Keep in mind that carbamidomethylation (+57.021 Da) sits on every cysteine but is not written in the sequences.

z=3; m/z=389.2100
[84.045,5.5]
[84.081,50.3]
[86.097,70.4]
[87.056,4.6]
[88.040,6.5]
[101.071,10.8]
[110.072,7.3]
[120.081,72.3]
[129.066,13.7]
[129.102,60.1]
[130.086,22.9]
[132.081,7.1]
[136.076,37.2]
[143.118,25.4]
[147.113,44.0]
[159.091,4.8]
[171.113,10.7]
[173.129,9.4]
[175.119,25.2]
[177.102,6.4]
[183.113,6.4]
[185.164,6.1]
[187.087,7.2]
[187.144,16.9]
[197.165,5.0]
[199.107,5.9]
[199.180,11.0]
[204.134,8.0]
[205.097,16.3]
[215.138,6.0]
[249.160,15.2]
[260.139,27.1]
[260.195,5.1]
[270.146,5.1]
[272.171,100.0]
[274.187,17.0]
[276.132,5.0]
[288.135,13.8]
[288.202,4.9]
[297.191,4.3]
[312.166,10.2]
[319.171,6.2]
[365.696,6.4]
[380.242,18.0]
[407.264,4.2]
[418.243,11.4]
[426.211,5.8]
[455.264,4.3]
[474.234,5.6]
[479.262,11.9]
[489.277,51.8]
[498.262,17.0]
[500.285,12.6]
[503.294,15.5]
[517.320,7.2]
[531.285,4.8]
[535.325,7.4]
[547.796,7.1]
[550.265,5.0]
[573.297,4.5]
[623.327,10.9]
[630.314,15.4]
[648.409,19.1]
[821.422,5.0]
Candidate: AVDREISTFK
Confidence in the match: 0.90
Calculated monoisotopic mass: 1164.6139 Da; Error: -4.9 ppm; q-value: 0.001; Precursor neutral mass: 1164.608 Da; Residues the ladder does not order: D3-F9
Peak identities:
[84.045,5.5] = Imm-E-H2O
[84.081,50.3] = Imm-K-NH3
[86.097,70.4] = Imm-L/I
[87.056,4.6] = unknown
[88.040,6.5] = Imm-D
[101.071,10.8] = unknown
[110.072,7.3] = unknown
[120.081,72.3] = Imm-F
[129.066,13.7] = unknown
[129.102,60.1] = y1-H2O
[130.086,22.9] = y1-NH3
[132.081,7.1] = unknown
[136.076,37.2] = unknown
[143.118,25.4] = a2
[147.113,44.0] = y1
[159.091,4.8] = unknown
[171.113,10.7] = b2
[173.129,9.4] = unknown
[175.119,25.2] = unknown
[177.102,6.4] = unknown
[183.113,6.4] = unknown
[185.164,6.1] = unknown
[187.087,7.2] = unknown
[187.144,16.9] = unknown
[197.165,5.0] = unknown
[199.107,5.9] = unknown
[199.180,11.0] = unknown
[204.134,8.0] = unknown
[205.097,16.3] = unknown
[215.138,6.0] = unknown
[249.160,15.2] = unknown
[260.139,27.1] = unknown
[260.195,5.1] = unknown
[270.146,5.1] = unknown
[272.171,100.0] = unknown
[274.187,17.0] = unknown
[276.132,5.0] = unknown
[288.135,13.8] = unknown
[288.202,4.9] = unknown
[297.191,4.3] = unknown
[312.166,10.2] = unknown
[319.171,6.2] = unknown
[365.696,6.4] = unknown
[380.242,18.0] = unknown
[407.264,4.2] = unknown
[418.243,11.4] = unknown
[426.211,5.8] = unknown
[455.264,4.3] = unknown
[474.234,5.6] = unknown
[479.262,11.9] = unknown
[489.277,51.8] = unknown
[498.262,17.0] = y8++
[500.285,12.6] = unknown
[503.294,15.5] = unknown
[517.320,7.2] = unknown
[531.285,4.8] = unknown
[535.325,7.4] = unknown
[547.796,7.1] = y9++
[550.265,5.0] = unknown
[573.297,4.5] = unknown
[623.327,10.9] = unknown
[630.314,15.4] = unknown
[648.409,19.1] = unknown
[821.422,5.0] = unknown

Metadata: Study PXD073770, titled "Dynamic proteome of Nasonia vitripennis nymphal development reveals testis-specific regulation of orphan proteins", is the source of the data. Sample origin: Nasonia vitripennis. Proteolysis: trypsin. The peptides were measured on Q Exactive HF.